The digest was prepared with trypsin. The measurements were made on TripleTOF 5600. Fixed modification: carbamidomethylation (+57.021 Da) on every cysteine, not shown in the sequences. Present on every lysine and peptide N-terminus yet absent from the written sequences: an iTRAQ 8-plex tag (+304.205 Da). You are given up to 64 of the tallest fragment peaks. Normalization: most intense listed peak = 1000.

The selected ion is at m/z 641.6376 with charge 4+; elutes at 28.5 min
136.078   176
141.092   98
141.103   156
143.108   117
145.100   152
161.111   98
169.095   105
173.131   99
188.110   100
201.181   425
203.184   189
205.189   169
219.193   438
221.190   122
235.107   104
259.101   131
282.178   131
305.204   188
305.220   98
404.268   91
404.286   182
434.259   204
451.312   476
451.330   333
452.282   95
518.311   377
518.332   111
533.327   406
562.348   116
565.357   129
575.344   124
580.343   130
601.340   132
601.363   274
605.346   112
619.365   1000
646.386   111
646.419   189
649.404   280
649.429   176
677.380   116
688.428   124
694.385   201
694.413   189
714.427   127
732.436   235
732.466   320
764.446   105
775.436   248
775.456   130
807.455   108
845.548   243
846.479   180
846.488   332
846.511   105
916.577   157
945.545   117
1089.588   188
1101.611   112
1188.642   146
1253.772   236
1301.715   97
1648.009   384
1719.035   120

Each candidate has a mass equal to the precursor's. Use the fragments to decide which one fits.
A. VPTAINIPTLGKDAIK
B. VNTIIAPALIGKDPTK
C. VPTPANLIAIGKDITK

Choice B (VNTIIAPALIGKDPTK).

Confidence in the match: 0.99
Peaks accounted for: 282.178 int. IAP | 404.286 b1 | 451.312 y1 | 452.282 int. PALIG | 518.332 b2 | 601.363 b3-H2O | 619.365 b3 | 649.429 y3 | 714.427 b4-H2O | 732.466 b4 | 764.446 y4 | 845.548 b5 | 916.577 b6 | 1253.772 y6 | 1648.009 y10 | 1719.035 y11